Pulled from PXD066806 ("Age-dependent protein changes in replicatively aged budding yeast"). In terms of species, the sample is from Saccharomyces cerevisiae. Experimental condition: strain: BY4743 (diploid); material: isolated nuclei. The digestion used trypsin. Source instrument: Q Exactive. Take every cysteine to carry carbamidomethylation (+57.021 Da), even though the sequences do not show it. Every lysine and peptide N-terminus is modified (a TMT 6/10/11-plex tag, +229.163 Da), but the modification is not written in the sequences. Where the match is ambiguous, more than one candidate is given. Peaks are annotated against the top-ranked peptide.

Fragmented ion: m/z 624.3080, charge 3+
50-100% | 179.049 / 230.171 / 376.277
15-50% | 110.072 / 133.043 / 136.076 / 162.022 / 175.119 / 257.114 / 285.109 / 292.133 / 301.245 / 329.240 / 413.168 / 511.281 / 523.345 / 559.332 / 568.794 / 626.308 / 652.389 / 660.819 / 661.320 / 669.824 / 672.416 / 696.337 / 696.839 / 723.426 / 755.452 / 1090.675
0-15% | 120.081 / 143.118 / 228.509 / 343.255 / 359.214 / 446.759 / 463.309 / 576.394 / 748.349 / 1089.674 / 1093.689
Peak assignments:
H immonium	110.072
C(cam) immonium	133.043
y1	179.049
intact tag	230.171
y2	292.133
a1	301.245
b1	329.240
b6++	446.759
b7++	511.281
b8++	568.794
b9++	626.308
b10-H2O++	660.819
b10-H2O++ isotope	661.320
b10++	669.824
b11-H2O++	696.337
b11-H2O++ isotope	696.839
b5	755.452
Peptide candidates: {"VPTVEHEDDSAAVIC": "almost certain"}
Modifications: only the fixed ones; Chemical formula: C76[13C]4H128N19[15N]O29S; Calculated monoisotopic mass: 1869.8981 Da; Error: +2.2 ppm; Intensity explained: 58%; Backbone bonds with an ion: 9 of 14; From protein: ATP-dependent 6-phosphofructokinase subunit alpha (PFK1, P16861); Location: 914-928; Organism: Saccharomyces cerevisiae; Termini: one end was not made by the enzyme; Stretches of unproven order: P2-E5, A11-V13